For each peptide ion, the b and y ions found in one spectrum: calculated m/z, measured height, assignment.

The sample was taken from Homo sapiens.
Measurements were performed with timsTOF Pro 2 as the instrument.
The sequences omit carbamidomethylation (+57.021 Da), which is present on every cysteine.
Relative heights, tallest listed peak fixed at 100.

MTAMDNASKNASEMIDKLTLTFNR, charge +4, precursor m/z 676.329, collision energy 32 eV
435.17 61 b4
436.23 89 y3
496.80 87 y8^2+
537.28 25 y4
554.31 92 y9^2+
610.85 78 y10^2+
650.36 85 y5
676.37 70 y11^2+
735.28 93 b7
751.41 100 y6
784.41 59 y13^2+
864.49 62 y7
876.95 52 y15^2+
984.51 81 y17^2+
992.59 40 y8
1077.05 63 y19^2+
1107.62 25 y9

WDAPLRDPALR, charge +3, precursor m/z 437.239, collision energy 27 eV
288.20 7 y2
302.11 7 b2
364.21 21 y6^2+
373.15 12 b3
420.76 10 y7^2+
456.29 100 y4
469.28 19 y8^2+
504.80 57 y9^2+
562.31 40 y10^2+
571.32 17 y5
840.51 8 y7

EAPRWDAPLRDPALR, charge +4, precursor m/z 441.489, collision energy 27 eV
286.16 18 y5^2+
288.20 13 y2
359.24 11 y3
420.76 27 y7^2+
456.29 100 y4
469.28 100 y8^2+
504.80 37 y9^2+
562.31 15 y10^2+
571.32 15 y5
640.32 7 b5
655.35 37 y11^2+
755.35 6 b6

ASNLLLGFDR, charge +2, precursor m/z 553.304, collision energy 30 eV
273.12 15 b3
290.15 3 y2
386.20 10 b4
437.21 8 y3
494.24 52 y4
499.29 6 b5
607.32 100 y5
612.37 3 b6
720.40 58 y6
816.46 4 b8
833.49 12 y7
931.49 3 b9
947.53 11 y8
1034.56 3 y9

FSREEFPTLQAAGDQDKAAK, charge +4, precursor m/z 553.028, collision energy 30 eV
218.15 30 y2
330.69 48 y6^2+
391.21 38 b3
398.68 32 b6^2+
416.71 73 y8^2+
417.28 29 y4
447.21 37 b7^2+
452.23 61 y9^2+
487.75 11 y10^2+
497.74 37 b8^2+
520.25 27 b4
532.31 20 y5
551.78 20 y11^2+
554.28 50 b9^2+
649.29 64 b5
660.37 34 y6
707.37 30 y14^2+
775.37 22 b14^2+
775.39 10 y7
796.36 100 b6
832.42 36 y8
845.43 27 y16^2+
903.45 25 y9
974.49 60 y10
994.46 18 b8
996.48 30 b18^2+
1102.55 19 y11
1107.55 30 b9

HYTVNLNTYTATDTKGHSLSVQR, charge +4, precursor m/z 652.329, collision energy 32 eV
301.13 61 b2
402.18 51 b3
402.25 22 y3
472.24 67 b8^2+
489.28 58 y4
501.25 67 b4
506.29 51 y9^2+
556.81 40 y10^2+
602.36 48 y5
614.33 38 y11^2+
615.29 97 b5
664.85 93 y12^2+
689.39 100 y6
700.37 51 y13^2+
728.37 56 b6
750.89 81 y14^2+
798.37 44 b14^2+
826.45 38 y7
832.42 51 y15^2+
842.42 51 b7
882.95 58 y16^2+
883.47 51 y8
943.46 39 b8
996.51 38 y18^2+
1011.57 15 y9
1112.62 38 y10
1207.57 30 b10
1227.64 31 y11

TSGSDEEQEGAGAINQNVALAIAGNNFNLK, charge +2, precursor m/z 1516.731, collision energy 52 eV
374.24 56 y3
521.31 67 y4
635.35 68 y5
706.25 68 b7
749.39 20 y6
806.42 100 y7
877.45 51 y8
963.35 23 b9
990.54 18 y9
1020.38 19 b10
1061.57 37 y10
1091.41 68 b11
1174.66 46 y11
1219.47 28 b13
1245.69 87 y12
1332.56 50 b14
1344.76 29 y13
1458.81 34 y14

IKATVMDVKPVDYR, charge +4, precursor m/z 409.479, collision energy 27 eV
242.19 19 b2
313.22 15 b3
338.18 17 y2
389.22 25 y6^2+
414.27 21 b4
453.21 30 y3
513.34 31 b5
552.28 18 y4
561.78 20 y9^2+
649.33 100 y5
759.41 6 b7
761.41 14 y13^2+
777.43 10 y6
876.49 10 y7
991.52 27 y8

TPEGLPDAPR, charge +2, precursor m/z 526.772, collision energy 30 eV
199.11 25 b2
272.17 16 y2
328.15 10 b3
343.21 48 y3
385.17 19 b4
458.24 32 y4
498.26 26 b5
555.29 69 y5
668.37 32 y6
725.39 100 y7
781.37 8 b8
854.44 60 y8
951.49 14 y9

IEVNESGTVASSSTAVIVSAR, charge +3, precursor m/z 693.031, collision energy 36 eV
246.16 62 y2
342.20 56 b3
432.26 7 y4
456.25 22 b4
545.34 70 y5
585.29 33 b5
644.41 27 y6
715.45 18 y7
729.34 33 b7
816.49 100 y8
830.39 35 b8
903.53 35 y9
990.56 20 y10
1000.49 51 b10
1077.59 36 y11
1148.63 43 y12

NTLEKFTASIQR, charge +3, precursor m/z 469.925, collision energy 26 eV
303.18 53 y2
416.26 51 y3
458.22 51 b4
503.29 36 y4
540.30 72 y9^2+
574.33 48 y5
596.84 100 y10^2+
647.36 72 y11^2+
675.38 99 y6
733.39 26 b6
822.45 79 y7
950.54 7 y8
1079.58 41 y9

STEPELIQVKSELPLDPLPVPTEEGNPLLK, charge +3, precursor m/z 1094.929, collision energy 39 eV
470.33 43 y4
544.22 41 b5
549.30 58 y10^2+
647.36 67 y12^2+
657.31 42 b6
703.90 54 y13^2+
727.89 39 b13^2+
752.42 62 y14^2+
770.39 100 b7
770.44 41 y7
866.48 33 y16^2+
890.47 47 b16^2+
915.01 30 y17^2+
939.00 47 b17^2+
971.55 53 y18^2+
995.54 57 b18^2+
997.52 47 b9
1079.59 46 y20^2+
1093.60 44 b20^2+
1097.58 36 y10
1293.70 42 y12
1313.74 47 y24^2+
1341.69 45 b12
1454.77 22 b13
1455.75 24 b27^2+
1503.84 16 y14

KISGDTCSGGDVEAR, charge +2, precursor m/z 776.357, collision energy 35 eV
474.27 32 y4
501.27 61 b5
602.31 49 b6
703.34 24 y7
790.37 95 y8
906.40 84 b9
950.40 66 y9
1051.45 46 y10
1166.47 100 y11
1310.53 61 y13

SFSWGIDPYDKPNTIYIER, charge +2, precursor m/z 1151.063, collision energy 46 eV
322.14 65 b3
508.22 100 b4
565.24 83 b5
580.31 38 y4
678.32 61 b6
793.35 71 b7
794.44 72 y6
908.48 26 y7
1005.54 25 y8
1133.63 19 y9
1168.49 44 b10
1248.66 17 y10
1296.59 35 b11
1508.77 47 y12